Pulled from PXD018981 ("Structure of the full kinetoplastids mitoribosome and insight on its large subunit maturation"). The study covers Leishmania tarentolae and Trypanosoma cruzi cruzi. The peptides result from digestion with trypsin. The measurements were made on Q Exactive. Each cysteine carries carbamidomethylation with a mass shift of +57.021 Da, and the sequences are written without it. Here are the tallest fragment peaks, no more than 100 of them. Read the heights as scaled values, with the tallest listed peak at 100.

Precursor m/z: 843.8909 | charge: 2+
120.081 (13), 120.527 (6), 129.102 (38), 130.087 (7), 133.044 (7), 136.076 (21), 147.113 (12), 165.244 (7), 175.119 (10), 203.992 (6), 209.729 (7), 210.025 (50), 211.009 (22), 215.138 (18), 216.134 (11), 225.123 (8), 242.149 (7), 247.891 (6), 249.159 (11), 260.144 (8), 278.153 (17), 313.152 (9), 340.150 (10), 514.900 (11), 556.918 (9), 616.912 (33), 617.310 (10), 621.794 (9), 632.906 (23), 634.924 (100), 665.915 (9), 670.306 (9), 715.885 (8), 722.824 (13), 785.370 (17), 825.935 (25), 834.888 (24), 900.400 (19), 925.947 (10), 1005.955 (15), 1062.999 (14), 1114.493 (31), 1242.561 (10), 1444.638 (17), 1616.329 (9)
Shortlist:
#1 ELDSKDVDFCSLMK | firm, 99%
PTMs: only the fixed ones
Measured neutral mass: 1685.767 Da
Residues the ladder does not order: E1-L2, D3-S4, D6-V7, F9-L12
Marked peaks: 120.081 [immonium F]; 129.102 [y(1)-H2O]; 130.087 [y(1)-NH3]; 133.044 [immonium C(cam)]; 147.113 [y(1)]; 215.138 [a(2)]; 225.123 [b(2)-H2O]; 260.144 [y(2)-H2O]; 278.153 [y(2)]; 340.150 [b(3)-H2O]; 621.794 [y(10)²⁺]; 670.306 [b(6)-H2O]; 722.824 [y(12)²⁺]; 785.370 [y(6)]; 834.888 [precursor-H2O²⁺]; 900.400 [y(7)]; 1114.493 [y(9)]; 1444.638 [y(12)]